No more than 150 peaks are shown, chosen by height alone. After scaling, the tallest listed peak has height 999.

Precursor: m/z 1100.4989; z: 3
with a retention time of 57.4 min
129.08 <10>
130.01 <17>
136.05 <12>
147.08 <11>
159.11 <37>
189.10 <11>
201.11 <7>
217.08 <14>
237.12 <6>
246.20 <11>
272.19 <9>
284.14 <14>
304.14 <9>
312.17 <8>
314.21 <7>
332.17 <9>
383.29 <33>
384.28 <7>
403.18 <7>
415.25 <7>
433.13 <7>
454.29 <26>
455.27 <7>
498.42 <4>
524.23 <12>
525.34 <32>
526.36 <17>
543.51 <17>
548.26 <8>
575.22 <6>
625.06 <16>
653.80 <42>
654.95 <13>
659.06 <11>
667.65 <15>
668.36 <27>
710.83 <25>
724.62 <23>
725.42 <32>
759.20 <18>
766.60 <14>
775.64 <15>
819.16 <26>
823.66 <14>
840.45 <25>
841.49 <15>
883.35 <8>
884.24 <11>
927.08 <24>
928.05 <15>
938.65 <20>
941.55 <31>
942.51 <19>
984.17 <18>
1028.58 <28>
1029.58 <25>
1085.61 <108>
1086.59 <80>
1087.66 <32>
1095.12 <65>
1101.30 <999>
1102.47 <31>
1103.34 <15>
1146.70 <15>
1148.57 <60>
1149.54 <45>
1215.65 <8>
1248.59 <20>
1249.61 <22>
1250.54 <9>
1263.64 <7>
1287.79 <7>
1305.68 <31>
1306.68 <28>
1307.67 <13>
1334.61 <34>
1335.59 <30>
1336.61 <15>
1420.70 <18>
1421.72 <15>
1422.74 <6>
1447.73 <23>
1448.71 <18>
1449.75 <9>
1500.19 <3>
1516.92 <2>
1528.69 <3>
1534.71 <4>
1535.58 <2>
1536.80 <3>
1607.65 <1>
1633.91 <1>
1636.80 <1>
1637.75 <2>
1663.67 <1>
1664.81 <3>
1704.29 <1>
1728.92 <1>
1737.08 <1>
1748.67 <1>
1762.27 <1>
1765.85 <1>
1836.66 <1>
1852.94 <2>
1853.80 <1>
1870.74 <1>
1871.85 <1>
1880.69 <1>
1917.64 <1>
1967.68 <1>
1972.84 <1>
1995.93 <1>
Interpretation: TSITDSREEEWLSESEDGYGSTDSLAAHVK
Confidence: 0.99
Modified residues: none | Molecular formula: C138H211N37O57 | Monoisotopic mass: 3298.4750 Da | Error: -0.0 ppm | Matched intensity: 41% | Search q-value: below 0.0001 | Organism: Mus musculus | Order not shown by the fragments: T1-S2, I3-T4, D5-E10, S24-L25
Fragment ions: 1085.61 -> y11; 1086.59 -> y11 13C; 1148.57 -> b10; 1149.54 -> b10 13C; 653.80 -> y13²⁺; 159.11 -> W immonium; 1334.61 -> b11; 383.29 -> y3; 525.34 -> y5; 725.42 -> y7; 941.55 -> y9; 1305.68 -> y13; 1335.59 -> b11 13C; 1306.68 -> y13 13C; 1028.58 -> y10; 454.29 -> y4; 819.16 -> y16²⁺; 710.83 -> y14²⁺; 840.45 -> y8; 927.08 -> y18²⁺; 724.62 -> b12²⁺; 1447.73 -> b12; 1248.59 -> y12; 942.51 -> y9 13C; 1448.71 -> b12 13C; 1420.70 -> y14; 543.51 -> y11²⁺; 625.06 -> y12²⁺; 841.49 -> y8 13C; 775.64 -> y15²⁺; 1421.72 -> y14 13C; 766.60 -> y15-H2O²⁺; 284.14 -> b3-H2O; 136.05 -> Y immonium; 147.08 -> y1; 189.10 -> b2; 246.20 -> y2; 129.08 -> y1-H2O; 883.35 -> y17²⁺; 384.28 -> y3 13C; 455.27 -> y4 13C; 403.18 -> b4; 1534.71 -> b13; 1852.94 -> y18; 1535.58 -> b13 13C; 1765.85 -> y17; 1636.80 -> y16; 1853.80 -> y18 13C

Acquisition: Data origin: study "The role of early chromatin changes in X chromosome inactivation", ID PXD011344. The analysed material came from Mus musculus. Conditions of this sample: strain: TX1072 female embryonic stem cell line or derived clone; material: embryonic stem cell nuclear extract; extract: anti-FLAG immunoprecipitation, on-bead digest. The enzyme used for digestion was trypsin. For these measurements the instrument was Orbitrap Fusion and fragmentation was done by HCD. MS2 resolution: low (0.5 m/z tolerance).